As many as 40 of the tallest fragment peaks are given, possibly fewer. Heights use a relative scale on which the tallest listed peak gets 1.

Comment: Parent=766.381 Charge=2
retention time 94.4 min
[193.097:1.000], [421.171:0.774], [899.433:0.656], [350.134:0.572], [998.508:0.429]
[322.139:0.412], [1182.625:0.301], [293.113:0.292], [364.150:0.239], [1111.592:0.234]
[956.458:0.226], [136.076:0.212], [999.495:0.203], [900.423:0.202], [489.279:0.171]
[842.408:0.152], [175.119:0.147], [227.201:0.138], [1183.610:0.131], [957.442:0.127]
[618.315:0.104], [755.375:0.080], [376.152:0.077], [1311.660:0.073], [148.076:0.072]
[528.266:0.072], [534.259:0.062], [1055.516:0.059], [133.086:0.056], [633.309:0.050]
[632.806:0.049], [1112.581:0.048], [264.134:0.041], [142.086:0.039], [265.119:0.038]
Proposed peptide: (cam)-YEALVGSHESNIR (0.75) or YE(cam)ALVGSHESNIR (0.10)
Positional isomers that this scan does not fully resolve.
From protein: Fibrinogen gamma chain (FGG, A0A8P0TNR1); Position in protein: 122-134; Taxon: Canis lupus
Annotated peaks (top candidate):
mz,ion
136.076,Imm-Y
175.119,y(1)
193.097,a(1)
322.139,a(2)
350.134,b(2)
421.171,b(3)
489.279,y(4)
534.259,b(4)
618.315,y(5)
755.375,y(6)
842.408,y(7)
899.433,y(8)
998.508,y(9)
1111.592,y(10)
1182.625,y(11)
1311.660,y(12)

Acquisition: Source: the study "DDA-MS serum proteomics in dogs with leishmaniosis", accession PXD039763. The sample material stems from Canis lupus familiaris. The sample: material: serum; extract: SCX elution 100 mM NH4HCO3. The digestion used trypsin. Run on Q Exactive.